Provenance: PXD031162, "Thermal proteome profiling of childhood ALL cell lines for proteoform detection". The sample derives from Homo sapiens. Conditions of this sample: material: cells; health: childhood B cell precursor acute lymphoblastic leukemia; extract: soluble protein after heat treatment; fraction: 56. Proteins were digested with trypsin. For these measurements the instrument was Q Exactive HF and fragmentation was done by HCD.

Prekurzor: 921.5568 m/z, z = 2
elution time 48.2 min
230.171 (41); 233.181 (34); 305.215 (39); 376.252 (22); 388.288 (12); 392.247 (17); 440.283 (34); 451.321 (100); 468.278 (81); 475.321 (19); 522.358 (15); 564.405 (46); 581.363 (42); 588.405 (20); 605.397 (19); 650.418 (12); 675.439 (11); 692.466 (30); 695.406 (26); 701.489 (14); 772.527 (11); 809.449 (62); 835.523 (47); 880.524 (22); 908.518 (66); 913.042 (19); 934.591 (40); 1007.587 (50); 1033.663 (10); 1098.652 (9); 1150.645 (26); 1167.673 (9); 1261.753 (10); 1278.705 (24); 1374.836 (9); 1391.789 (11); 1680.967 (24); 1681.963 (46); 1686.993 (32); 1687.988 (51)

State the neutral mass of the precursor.
Subtract 1.00728 from the m/z and multiply the result by 2: 1841.099 Da.

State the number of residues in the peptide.
The peptide has 10 residues.

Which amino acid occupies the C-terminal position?
K = lysine.

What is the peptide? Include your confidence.
(tmtpro)-YLNNVVE(me)QLK(tmtpro), probability 90%

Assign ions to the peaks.
| m/z | ion |
|---|---|
| 305.215 | tag ion |
| 440.283 | a1 |
| 451.321 | y1 |
| 468.278 | b1 |
| 564.405 | y2 |
| 581.363 | b2 |
| 675.439 | y3-17 |
| 692.466 | y3 |
| 695.406 | b3 |
| 809.449 | b4 |
| 835.523 | y4 |
| 880.524 | a5 |
| 908.518 | b5 |
| 913.042 | prec-17^2+ |
| 934.591 | y5 |
| 1007.587 | b6 |
| 1033.663 | y6 |
| 1150.645 | b7 |
| 1261.753 | y8 |
| 1278.705 | b8 |
| 1374.836 | y9 |
| 1391.789 | b9 |